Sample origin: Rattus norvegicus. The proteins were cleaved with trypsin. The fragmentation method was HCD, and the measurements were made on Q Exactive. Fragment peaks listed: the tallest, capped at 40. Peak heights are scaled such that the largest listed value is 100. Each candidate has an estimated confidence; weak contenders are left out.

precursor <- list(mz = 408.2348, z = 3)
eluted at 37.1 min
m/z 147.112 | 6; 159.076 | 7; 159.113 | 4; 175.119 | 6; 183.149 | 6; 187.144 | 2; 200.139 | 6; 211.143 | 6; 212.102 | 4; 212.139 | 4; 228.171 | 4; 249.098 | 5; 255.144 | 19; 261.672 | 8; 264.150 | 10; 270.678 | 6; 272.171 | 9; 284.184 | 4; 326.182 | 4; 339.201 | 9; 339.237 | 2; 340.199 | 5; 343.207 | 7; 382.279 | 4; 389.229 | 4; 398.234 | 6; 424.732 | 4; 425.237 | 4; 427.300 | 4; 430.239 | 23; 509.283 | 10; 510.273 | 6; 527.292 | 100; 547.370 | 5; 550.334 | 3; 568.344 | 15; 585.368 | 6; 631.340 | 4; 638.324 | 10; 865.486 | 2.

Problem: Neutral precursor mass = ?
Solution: It is 1221.683 Da, since (m/z − 1.00728) × 3 gives that value.

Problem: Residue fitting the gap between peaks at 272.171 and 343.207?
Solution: The gap is 71.036, which matches alanine (A), residue mass 71.037.

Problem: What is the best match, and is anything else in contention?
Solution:
1. GTAKPLQPSAPR | 99%

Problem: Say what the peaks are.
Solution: 527.29 y5, 430.24 y4, 255.14 y2-NH3, 568.34 b6, 509.28 y5-H2O, 264.15 y5^2, 638.32 y6-NH3, 272.17 y2, 339.20 internal-PLQ, 343.21 y3, 159.08 b2, 183.15 internal-PL-CO, 175.12 y1, 211.14 internal-PL, 200.14 internal-AK, 340.20 b4-H2O, 389.23 y11^3, 212.10 b3-H2O, 425.24 y8-NH3^2 iso1, 326.18 y3-NH3, 424.73 y8-NH3^2, 550.33 b6-H2O, 339.24 internal-KPL, 865.49 y8